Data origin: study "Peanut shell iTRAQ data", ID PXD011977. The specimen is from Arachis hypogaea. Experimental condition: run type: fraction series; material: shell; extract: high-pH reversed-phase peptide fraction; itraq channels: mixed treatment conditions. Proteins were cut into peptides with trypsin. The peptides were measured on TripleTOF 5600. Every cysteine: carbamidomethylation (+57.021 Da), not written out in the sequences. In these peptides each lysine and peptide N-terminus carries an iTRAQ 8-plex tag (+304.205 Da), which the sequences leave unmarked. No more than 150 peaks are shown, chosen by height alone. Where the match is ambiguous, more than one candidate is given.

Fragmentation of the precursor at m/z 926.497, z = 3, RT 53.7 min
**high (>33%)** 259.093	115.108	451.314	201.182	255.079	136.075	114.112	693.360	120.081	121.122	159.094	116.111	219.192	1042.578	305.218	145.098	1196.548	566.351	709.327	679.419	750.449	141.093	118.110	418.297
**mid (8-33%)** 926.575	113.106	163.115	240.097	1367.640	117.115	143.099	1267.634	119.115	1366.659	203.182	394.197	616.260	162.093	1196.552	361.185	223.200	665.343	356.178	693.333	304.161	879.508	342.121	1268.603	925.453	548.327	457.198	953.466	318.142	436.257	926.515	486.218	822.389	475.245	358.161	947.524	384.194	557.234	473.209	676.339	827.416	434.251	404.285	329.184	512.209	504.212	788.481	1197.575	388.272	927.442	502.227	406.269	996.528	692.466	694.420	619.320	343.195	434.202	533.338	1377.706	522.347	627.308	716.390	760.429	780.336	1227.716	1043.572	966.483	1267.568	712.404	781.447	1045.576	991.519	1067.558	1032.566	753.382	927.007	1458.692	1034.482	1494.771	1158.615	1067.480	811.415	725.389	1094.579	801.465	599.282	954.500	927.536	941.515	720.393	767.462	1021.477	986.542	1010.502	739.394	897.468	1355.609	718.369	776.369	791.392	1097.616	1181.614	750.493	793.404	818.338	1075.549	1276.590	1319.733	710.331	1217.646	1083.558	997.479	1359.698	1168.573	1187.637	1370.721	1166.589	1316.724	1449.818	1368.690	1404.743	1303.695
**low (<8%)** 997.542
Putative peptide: MQEPYNEAVQQLYEALDK, probability 99%
Chemical formula: C109[13C]14H193N29[15N]2O39S; Theoretical neutral mass: 2776.4203 Da; Share of listed intensity explained: 26%; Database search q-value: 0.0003; Protein: GST C-terminal domain-containing protein (Ahy_B04g070758, A0A444ZJ26); Position in protein: 199-216; Protein's organism: Arachis hypogaea; Neutral mass: 2776.469 Da
Identified fragments:
- 451.314: y1
- 566.351: y2
- 679.419: y3
- 879.508: y5
- 1042.578: y6
- 436.257: b1
- 693.360: b3
- 953.466: b5
- 1196.552: b7
- 1267.568: b8
- 1366.659: b9
- 548.327: y2-H2O
- 676.339: b3-NH3
- 136.075: Y immonium
- 113.106: reporter
- 114.112: reporter
- 115.108: reporter
- 116.111: reporter
- 117.115: reporter
- 118.110: reporter
- 119.115: reporter
- 121.122: reporter
- 1043.572: y6 13C